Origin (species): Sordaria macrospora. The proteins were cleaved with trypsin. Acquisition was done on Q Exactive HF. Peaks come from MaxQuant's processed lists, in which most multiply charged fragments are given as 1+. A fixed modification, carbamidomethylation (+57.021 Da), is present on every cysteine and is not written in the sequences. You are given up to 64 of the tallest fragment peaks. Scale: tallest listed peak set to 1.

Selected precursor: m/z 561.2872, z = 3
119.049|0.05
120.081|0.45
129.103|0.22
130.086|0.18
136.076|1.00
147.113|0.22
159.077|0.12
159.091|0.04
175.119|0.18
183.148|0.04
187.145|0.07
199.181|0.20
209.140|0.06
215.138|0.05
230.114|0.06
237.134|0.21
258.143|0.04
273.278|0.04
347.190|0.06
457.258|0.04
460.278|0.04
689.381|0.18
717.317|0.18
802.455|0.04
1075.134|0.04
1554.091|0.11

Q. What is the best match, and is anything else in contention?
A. HVSYTEYLTQLAEK (confidence 99%)

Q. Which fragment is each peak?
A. y(1)-18 = 129.103, y(1)-17 = 130.086, Imm-Y = 136.076, y(1) = 147.113, internal LT-28 = 187.145, a(2) = 209.140, internal LT = 215.138, internal TQ = 230.114, b(2) = 237.134, y(2)-18 = 258.143, y(3) = 347.190, y(4) = 460.278, y(6) = 689.381, b(6) = 717.317, y(7) = 802.455

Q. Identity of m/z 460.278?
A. The identity of the m/z 460.278 peak is y(4): the last 4 residues (LAEK), charge 1+.

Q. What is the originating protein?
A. Hyaluronan/mRNA-binding protein domain-containing protein (SMACR_05296, A0A8S8ZNC7), residues 176 to 189.

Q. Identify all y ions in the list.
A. y1, y3, y4, y6 and y7.